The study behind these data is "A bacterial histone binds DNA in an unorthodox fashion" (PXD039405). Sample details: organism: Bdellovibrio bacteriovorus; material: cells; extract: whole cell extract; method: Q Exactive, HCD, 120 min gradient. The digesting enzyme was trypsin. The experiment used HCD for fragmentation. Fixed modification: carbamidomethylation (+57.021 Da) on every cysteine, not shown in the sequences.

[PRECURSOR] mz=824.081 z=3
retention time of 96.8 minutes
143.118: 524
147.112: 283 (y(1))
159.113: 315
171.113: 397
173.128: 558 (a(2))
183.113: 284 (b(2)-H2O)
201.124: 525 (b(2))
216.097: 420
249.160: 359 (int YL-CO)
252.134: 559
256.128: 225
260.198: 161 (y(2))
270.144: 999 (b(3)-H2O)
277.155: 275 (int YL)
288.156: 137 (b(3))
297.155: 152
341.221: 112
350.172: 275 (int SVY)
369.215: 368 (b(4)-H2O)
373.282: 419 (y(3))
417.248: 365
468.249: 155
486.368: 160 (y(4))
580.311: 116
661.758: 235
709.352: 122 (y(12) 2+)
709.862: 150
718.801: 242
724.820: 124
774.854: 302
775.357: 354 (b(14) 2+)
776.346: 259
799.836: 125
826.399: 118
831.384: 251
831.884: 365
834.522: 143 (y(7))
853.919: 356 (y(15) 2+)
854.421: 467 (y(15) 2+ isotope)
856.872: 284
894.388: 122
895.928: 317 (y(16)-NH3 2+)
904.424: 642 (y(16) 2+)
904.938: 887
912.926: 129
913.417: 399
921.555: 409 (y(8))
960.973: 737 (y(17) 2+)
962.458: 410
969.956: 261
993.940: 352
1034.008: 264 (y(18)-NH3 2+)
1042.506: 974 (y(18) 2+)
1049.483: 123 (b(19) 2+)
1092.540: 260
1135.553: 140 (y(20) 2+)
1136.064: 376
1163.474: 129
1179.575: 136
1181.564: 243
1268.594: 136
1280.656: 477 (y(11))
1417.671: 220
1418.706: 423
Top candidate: LSSVYLTGTMHDEDSPNHLILK
Chance of being right: 99%
Runners-up: nothing close
Modifications: none; Share of listed intensity explained: 50%; Bond coverage: 14 of 21; Precursor neutral mass: 2469.221 Da; Order not fixed by the main ion series: L1-S2, G8-M10, D12-D14, P16-H18